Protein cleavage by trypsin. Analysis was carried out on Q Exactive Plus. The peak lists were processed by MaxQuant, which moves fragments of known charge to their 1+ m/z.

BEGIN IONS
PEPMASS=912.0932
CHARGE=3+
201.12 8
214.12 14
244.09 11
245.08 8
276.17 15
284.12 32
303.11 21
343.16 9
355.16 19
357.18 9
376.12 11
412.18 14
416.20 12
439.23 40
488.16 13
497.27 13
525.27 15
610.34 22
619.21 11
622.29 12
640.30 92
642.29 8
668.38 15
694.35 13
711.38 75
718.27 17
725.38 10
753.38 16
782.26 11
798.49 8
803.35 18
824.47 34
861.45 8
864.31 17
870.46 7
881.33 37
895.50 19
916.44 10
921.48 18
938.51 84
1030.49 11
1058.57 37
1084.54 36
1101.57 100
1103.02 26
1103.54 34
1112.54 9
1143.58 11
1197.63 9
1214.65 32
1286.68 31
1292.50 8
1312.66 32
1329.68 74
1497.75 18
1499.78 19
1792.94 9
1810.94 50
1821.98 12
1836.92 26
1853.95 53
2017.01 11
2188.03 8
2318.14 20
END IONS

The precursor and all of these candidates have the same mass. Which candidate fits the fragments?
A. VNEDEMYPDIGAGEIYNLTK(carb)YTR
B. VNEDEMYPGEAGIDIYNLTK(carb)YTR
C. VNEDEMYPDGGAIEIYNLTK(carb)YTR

B
Number of matched b and y ions: 14 for A, 17 for B and 14 for C.

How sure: 90%
Identified fragments: 214.12 [b2], 244.09 [int NE], 245.08 [int ED], 276.17 [y2], 284.12 [int PGE], 343.16 [b3], 355.16 [int PGEA], 357.18 [int AGID], 376.12 [int DEM], 412.18 [int PGEAG], 439.23 [y3], 488.16 [int NEDE], 525.27 [int PGEAGI], 610.34 [y4], 694.35 [y5-NH3], 711.38 [y5], 718.27 [b6], 824.47 [y6], 864.31 [b7-NH3], 881.33 [b7], 921.48 [y7-NH3], 938.51 [y7], 1084.54 [y8-NH3], 1101.57 [y8], 1197.63 [y9-NH3], 1214.65 [y9], 1292.50 [b12], 1312.66 [y10-NH3], 1329.68 [y10], 1499.78 [y12], 1836.92 [y16-NH3], 1853.95 [y16], 2017.01 [y17]